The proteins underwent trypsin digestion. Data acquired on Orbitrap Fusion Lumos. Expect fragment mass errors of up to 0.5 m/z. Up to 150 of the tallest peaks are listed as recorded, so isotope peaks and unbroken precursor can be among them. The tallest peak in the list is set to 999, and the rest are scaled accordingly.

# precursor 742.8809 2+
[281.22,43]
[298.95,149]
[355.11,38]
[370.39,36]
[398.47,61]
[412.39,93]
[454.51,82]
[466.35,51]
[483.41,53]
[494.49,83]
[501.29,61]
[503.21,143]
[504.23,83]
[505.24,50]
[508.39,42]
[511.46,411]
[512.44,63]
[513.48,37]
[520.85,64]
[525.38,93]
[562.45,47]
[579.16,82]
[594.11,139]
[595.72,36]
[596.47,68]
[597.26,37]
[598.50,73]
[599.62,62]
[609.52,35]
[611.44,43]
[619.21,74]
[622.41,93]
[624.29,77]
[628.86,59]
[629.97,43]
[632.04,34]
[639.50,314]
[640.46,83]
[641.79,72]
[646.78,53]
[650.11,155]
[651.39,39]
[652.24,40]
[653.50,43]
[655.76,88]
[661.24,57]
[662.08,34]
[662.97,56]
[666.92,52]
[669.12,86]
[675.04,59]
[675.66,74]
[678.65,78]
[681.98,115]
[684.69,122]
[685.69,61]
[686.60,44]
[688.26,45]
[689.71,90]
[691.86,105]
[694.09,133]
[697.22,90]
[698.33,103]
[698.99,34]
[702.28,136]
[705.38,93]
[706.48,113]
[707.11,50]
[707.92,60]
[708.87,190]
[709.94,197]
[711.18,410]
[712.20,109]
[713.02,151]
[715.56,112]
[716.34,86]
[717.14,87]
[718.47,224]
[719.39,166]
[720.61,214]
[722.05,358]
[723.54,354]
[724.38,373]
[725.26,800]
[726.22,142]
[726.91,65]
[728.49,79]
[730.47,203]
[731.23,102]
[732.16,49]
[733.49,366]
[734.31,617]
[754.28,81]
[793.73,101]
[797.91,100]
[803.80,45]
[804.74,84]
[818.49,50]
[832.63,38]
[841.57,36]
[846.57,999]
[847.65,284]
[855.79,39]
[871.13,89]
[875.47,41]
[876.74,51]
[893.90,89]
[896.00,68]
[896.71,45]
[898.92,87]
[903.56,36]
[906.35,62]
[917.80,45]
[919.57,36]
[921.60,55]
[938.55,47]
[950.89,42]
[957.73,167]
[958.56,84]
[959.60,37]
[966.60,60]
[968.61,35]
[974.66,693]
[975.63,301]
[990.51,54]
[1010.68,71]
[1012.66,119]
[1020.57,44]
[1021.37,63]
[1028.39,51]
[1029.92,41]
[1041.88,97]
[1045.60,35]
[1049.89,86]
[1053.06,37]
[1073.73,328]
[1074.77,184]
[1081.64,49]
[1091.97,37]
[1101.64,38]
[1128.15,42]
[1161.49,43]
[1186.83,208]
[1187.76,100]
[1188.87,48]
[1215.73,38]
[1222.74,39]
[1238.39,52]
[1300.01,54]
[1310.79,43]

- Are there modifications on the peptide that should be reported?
  Yes; oxidation on M8.

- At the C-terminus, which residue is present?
  The residue is arginine (R).

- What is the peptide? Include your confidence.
  GQILVQPM[Oxidation]TGGPDR
Match confidence: firm, 99%

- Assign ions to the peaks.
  {"370.39": "y3-NH3", "412.39": "b4", "494.49": "b5-NH3", "511.46": "b5", "512.44": "b5+i", "594.11": "y11^2", "639.50": "b6", "640.46": "b6+i", "734.31": "parent-H2O^2", "846.57": "y8", "847.65": "y8+i", "966.60": "b9-H2O", "974.66": "y9", "975.63": "y9+i", "1073.73": "y10", "1074.77": "y10+i", "1186.83": "y11", "1187.76": "y11+i", "1310.79": "b13"}

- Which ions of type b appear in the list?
  b4, b5, b6 and b13.

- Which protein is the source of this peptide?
  Alpha/beta hydrolase fold-3 domain-containing protein (SELMODRAFT_126328, D8SVY3), residues 169 to 182 (shared; other genes: 1).

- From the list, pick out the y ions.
  y8, y9, y10 and y11.